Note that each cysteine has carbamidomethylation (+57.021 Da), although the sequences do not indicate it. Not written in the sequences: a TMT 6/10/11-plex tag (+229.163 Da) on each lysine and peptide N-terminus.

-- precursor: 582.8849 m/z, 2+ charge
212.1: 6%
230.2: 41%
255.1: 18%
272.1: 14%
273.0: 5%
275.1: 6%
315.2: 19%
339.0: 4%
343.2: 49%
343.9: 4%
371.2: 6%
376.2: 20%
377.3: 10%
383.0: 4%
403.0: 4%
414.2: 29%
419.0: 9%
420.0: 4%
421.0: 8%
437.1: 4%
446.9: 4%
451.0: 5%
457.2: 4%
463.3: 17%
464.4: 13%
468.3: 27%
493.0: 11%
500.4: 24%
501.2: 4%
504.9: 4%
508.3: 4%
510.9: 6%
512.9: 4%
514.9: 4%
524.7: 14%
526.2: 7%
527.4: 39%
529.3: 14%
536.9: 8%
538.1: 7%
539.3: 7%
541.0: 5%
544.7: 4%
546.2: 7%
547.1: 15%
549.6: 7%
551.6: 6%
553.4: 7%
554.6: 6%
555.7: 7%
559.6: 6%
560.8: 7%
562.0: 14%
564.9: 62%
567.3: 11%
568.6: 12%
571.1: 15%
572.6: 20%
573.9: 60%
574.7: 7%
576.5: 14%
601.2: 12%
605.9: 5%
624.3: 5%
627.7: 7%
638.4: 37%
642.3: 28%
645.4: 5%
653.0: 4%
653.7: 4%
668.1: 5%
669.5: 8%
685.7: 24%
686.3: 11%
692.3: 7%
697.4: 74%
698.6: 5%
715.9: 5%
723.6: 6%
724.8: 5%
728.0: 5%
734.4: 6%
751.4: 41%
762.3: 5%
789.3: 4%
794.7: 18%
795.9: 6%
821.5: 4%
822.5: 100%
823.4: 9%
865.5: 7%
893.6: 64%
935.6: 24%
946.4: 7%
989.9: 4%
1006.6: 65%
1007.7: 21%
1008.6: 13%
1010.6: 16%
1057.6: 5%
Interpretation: IALGLPVPR
Probability: 98%
Modifications: only the fixed ones; Elemental formula: C52[13C]4H98N13[15N]O12; Calculated mass: 1163.7593 Da; Precursor error: -3.5 ppm; Matched intensity: 42%; Cleavages seen: 6 of 8; Protein: von Willebrand factor A domain-containing protein 8 (Vwa8, A0A0G2K3W1); Taxon: Rattus norvegicus; Precursor neutral mass: 1163.755 Da; Stretches of unproven order: G4-L5, P8-R9
Annotated peaks: 255.1 is y2-NH3; 272.1 is y2; 315.2 is a1; 343.2 is b1; 371.2 is y3; 376.2 is y7++; 414.2 is b2; 468.3 is y4; 527.4 is b3; 573.9 is precursor-H2O++; 638.4 is y6; 669.5 is a5; 697.4 is b5; 734.4 is y7-NH3; 751.4 is y7; 822.5 is y8; 823.4 is y8 13C; 893.6 is b7

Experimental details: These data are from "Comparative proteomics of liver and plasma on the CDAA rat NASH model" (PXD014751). Organism(s): Rattus norvegicus. Conditions of this sample: strain: Han Wistar (RjHan:WI); time: 12 weeks on diet; diet: CDAA and CSAA animals mixed in one TMT plex. Cleaved with trypsin. For these measurements the instrument was Orbitrap Fusion Lumos and fragmentation was done by CID. Fragment masses are of low resolution, good to about 0.5 m/z.